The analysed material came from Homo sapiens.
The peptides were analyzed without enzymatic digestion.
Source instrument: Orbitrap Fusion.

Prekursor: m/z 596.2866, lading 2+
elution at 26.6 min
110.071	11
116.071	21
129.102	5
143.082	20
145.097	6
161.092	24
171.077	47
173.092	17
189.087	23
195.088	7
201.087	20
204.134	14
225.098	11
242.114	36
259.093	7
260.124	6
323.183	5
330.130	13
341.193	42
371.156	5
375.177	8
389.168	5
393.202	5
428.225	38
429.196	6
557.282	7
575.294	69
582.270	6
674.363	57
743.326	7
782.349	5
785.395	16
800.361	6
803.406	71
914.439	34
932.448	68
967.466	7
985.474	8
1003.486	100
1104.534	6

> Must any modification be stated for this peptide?
No, none to report.

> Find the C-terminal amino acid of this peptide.
K (lysine).

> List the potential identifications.
STAEEVFSHGK 0.99

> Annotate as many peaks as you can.
204.134 [y2] | 341.193 [y3] | 428.225 [y4] | 575.294 [y5] | 674.363 [y6] | 803.406 [y7] | 932.448 [y8] | 1003.486 [y9] | 1104.534 [y10] | 189.087 [b2] | 260.124 [b3] | 389.168 [b4] | 129.102 [y1-H2O] | 323.183 [y3-H2O] | 557.282 [y5-H2O] | 785.395 [y7-H2O] | 393.202 [y7-H2O 2+] | 914.439 [y8-H2O] | 985.474 [y9-H2O] | 171.077 [b2-H2O] | 242.114 [b3-H2O] | 371.156 [b4-H2O] | 161.092 [a2] | 145.097 [int TA-CO] | 173.092 [int TA] | 195.088 [int HG] | 201.087 [int AE] | 225.098 [int SH] | 259.093 [int EE] | 330.130 [int AEE] | 429.196 [int AEEV] | 110.071 [imm H]

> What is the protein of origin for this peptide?
Semaphorin-4D (SEMA4D, Q92854), residues 331 to 341.